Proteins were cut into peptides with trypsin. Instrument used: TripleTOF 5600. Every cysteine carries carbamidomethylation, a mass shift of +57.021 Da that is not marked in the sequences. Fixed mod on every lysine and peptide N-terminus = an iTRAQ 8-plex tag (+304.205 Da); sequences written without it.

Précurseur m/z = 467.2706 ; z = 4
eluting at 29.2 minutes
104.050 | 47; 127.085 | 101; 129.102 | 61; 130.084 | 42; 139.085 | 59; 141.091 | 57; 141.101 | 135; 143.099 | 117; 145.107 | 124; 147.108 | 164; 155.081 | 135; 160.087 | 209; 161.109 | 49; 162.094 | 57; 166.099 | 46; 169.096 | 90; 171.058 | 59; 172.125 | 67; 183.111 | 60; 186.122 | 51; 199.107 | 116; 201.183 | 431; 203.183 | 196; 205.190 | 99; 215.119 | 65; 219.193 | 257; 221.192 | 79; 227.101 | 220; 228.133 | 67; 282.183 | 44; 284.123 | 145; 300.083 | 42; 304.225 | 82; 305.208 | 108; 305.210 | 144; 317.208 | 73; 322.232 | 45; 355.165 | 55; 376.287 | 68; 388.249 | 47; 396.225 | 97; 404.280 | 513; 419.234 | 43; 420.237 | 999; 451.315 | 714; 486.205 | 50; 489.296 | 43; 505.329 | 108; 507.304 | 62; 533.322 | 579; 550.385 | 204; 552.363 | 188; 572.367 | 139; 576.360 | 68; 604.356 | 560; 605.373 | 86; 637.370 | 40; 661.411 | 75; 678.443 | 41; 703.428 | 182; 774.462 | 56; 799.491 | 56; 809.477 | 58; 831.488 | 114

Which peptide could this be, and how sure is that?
{"DLAVAGPEMQVK": "99%"}

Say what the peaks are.
420.237 is b1, 451.315 is y1, 533.322 is b2, 604.356 is b3, 227.101 is internal PE, 550.385 is y2, 703.428 is b4, 284.123 is internal GPE, 305.210 is whole tag, 155.081 is internal GP, 199.107 is internal PE-CO, 831.488 is b6, 505.329 is a2, 127.085 is internal GP-CO, 661.411 is y3-NH3, 576.360 is a3, 228.133 is internal QV, 809.477 is y4, 774.462 is b5, 104.050 is M immonium, 678.443 is y3